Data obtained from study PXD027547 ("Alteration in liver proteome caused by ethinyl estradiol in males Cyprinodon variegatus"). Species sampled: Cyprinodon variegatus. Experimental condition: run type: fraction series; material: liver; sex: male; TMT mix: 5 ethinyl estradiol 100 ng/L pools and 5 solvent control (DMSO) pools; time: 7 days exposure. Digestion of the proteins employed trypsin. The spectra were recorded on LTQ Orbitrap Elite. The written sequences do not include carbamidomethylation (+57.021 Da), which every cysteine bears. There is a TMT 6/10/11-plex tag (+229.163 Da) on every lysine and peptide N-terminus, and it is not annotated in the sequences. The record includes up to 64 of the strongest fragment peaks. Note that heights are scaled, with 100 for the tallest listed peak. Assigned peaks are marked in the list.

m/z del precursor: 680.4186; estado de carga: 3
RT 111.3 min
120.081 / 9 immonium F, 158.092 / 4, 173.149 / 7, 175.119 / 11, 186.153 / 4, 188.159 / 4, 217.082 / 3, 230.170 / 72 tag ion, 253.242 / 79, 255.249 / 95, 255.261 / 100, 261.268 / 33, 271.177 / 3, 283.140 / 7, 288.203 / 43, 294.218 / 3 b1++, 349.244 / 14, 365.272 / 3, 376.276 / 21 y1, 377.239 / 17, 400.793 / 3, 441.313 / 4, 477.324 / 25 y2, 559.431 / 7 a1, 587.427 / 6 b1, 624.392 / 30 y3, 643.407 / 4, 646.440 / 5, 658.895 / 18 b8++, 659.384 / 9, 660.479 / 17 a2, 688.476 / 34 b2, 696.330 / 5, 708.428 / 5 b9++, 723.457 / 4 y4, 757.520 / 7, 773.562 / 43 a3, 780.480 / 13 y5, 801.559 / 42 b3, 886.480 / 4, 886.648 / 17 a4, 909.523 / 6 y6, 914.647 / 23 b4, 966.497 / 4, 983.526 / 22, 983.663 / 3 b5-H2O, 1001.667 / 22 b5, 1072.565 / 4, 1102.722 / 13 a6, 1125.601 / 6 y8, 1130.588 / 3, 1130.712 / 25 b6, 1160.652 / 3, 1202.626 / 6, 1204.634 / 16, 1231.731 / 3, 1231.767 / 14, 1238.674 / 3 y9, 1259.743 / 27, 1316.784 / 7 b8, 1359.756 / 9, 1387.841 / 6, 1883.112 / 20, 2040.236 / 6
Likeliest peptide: KTLISEEGVFTK - near certain, 99%
Modifications: only the fixed ones
Theoretical neutral mass: 2038.2283 Da
Mass error: +2.8 ppm
Matched intensity: 44%
Bond coverage: 11 of 11